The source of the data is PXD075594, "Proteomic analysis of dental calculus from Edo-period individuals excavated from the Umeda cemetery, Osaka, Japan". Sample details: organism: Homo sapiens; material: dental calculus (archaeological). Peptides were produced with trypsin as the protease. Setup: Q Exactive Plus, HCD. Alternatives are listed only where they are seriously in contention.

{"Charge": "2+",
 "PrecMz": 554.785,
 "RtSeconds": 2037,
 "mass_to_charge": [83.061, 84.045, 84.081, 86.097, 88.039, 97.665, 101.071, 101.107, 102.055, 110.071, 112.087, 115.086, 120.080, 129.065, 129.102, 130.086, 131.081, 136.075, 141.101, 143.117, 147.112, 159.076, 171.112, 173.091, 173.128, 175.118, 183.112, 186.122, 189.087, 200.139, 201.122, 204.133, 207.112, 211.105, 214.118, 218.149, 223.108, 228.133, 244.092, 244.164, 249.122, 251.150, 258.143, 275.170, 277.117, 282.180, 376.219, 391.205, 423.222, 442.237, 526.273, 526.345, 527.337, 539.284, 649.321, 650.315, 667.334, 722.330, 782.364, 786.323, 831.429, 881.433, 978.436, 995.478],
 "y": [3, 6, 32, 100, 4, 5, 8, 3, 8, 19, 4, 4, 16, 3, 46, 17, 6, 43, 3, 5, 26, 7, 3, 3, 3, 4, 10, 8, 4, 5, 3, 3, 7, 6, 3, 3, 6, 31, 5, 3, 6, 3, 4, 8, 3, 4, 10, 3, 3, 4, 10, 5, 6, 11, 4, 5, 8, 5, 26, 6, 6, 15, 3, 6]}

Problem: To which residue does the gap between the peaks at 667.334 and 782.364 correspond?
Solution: Observed 115.030, residue mass 115.027, matched to aspartate (D).

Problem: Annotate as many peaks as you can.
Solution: immonium Q-NH3 (84.045) | immonium K-NH3 (84.081) | immonium L/I (86.097) | immonium D (88.039) | immonium Q (101.071) | immonium K (101.107) | int GA (129.065) | y1-H2O (129.102) | y1-NH3 (130.086) | int TG-CO (131.081) | immonium Y (136.075) | y1 (147.112) | int TG (159.076) | int NV-CO (186.122) | a2 (200.139) | y2-NH3 (201.122) | b2-NH3 (211.105) | int NV (214.118) | y2 (218.149) | b2 (228.133) | int DQ (244.092) | y3-NH3 (258.143) | y3 (275.170) | y4 (376.219) | y5 (539.284) | y6-H2O (649.321) | y6-NH3 (650.315) | y6 (667.334) | y7 (782.364) | y8 (881.433) | y9-NH3 (978.436) | y9 (995.478)

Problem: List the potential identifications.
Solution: {"INVDQYTGAK": "99%"}

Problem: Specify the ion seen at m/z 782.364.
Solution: The ion y7 gives the peak at m/z 782.364; it corresponds to the last 7 residues (DQYTGAK), charge 1+.

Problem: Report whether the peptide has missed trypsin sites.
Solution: No site was missed.